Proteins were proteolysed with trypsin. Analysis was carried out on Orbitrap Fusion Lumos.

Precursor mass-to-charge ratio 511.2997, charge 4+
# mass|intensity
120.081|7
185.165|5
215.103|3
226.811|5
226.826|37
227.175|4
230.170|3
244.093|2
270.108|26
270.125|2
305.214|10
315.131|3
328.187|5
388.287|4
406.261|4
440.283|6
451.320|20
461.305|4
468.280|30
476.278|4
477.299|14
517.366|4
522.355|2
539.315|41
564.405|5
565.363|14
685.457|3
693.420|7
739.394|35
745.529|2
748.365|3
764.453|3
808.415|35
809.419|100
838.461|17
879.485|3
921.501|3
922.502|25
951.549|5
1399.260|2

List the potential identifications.
[TMTpro]-TAFDVILVDAGANK[TMTpro] (0.99)

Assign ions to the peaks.
y1 451.320; y2 565.363; y4 693.420; y5 764.453; y6 879.485; b1 406.261; b2 477.299; b4 739.394; b5 838.461; b6 951.549; int(DAG) 244.093; int(DAGA) 315.131; int(DVI) 328.187; Imm-F 120.081; intact tag 305.214

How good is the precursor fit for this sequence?
Calculation gives m/z 511.2999, hence an error of -0.4 ppm.